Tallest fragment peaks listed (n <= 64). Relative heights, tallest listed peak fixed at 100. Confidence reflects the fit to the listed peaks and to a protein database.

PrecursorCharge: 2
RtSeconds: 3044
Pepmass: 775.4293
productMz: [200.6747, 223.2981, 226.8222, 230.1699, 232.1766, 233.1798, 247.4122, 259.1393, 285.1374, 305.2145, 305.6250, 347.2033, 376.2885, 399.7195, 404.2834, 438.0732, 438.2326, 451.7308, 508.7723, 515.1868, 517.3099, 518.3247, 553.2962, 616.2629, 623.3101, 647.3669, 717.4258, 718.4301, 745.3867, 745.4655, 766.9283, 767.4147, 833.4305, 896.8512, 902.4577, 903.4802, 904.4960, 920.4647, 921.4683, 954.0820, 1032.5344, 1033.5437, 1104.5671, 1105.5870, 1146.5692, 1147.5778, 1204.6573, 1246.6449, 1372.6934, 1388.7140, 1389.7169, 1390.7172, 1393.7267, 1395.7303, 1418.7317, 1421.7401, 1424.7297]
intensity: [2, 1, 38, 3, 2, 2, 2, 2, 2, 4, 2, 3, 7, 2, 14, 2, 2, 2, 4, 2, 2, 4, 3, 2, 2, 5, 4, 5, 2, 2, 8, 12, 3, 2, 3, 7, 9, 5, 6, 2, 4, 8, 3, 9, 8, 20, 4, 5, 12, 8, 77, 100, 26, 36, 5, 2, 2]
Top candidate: [+304.2071]-VNEGESLAVATR (50%); alternatively [+304.2071]-VNEGESIAVATR (50%)
Peak annotations, assuming the first: 259.1393 -> y2-NH3, 305.2145 -> tag ion, 347.2033 -> y3, 376.2885 -> a1, 404.2834 -> b1, 517.3099 -> y5, 518.3247 -> b2, 647.3669 -> b3, 717.4258 -> y7, 833.4305 -> b5, 902.4577 -> b6-H2O, 903.4802 -> y9, 920.4647 -> b6, 1032.5344 -> y10, 1033.5437 -> b7, 1104.5671 -> b8, 1146.5692 -> y11

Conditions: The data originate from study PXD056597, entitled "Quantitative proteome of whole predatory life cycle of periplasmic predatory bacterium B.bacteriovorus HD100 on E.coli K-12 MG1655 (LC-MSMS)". The sample was prepared from Bdellovibrio bacteriovorus HD100. Recorded for this sample: strain: HD100 and K-12 MG1655; material: cell pellet; genotype: wild type; medium: Ca/HEPES buffer. The digest was prepared with trypsin. The spectra were recorded on Orbitrap Fusion Lumos.